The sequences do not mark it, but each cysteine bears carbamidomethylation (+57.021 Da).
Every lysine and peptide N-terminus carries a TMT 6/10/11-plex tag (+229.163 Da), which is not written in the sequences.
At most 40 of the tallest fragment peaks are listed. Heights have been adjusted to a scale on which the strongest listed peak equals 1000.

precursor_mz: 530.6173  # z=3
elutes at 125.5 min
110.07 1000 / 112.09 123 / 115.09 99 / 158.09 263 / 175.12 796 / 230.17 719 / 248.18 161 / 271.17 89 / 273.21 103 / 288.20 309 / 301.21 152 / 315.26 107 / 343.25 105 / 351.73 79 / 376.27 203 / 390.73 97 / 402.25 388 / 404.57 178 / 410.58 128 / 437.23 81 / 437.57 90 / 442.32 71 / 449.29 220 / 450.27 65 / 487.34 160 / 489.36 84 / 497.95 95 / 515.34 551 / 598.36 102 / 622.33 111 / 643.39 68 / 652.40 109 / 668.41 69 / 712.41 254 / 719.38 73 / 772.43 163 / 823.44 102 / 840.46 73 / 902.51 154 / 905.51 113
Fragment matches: 175.12 -> y1 +R, 288.20 -> y2 +L, 301.21 -> b1 +A, 402.25 -> b2 +T, 515.34 -> b3 +L, 652.40 -> b4 +H, 390.73 -> b5 2+ +Q, 158.09 -> y1-NH3, 271.17 -> y2-NH3, 598.36 -> y5-H3PO4, 712.41 -> y6-H3PO4, 840.46 -> y7-H3PO4, 273.21 -> a1, 487.34 -> a3, 497.95 -> precursor-H3PO4 3+, 110.07 -> imm. H, 112.09 -> imm. R-NH3, 230.17 -> intact tag
Likeliest peptide: ATLHQNS[Phospho]QLLR
Confidence: 99%
Mods: phosphorylation on S7; Chemical formula: C62[13C]4H114N20[15N]O22P; Monoisotopic mass: 1588.8289 Da; Precursor mass error: +0.7 ppm; Intensity explained: 68%; From protein: Uncharacterized protein (CHLRE_03g143827v5, A0A2K3DV21); Species: Chlamydomonas reinhardtii; Precursor neutral mass: 1588.830 Da; Order taken from the database: N6-L9

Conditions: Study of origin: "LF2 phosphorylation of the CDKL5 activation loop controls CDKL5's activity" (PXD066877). Species sampled: Chlamydomonas reinhardtii. Recorded for this sample: method: TMT 6-plex, Q Exactive Plus. Peptides were generated by digestion with trypsin. The fragmentation method was HCD.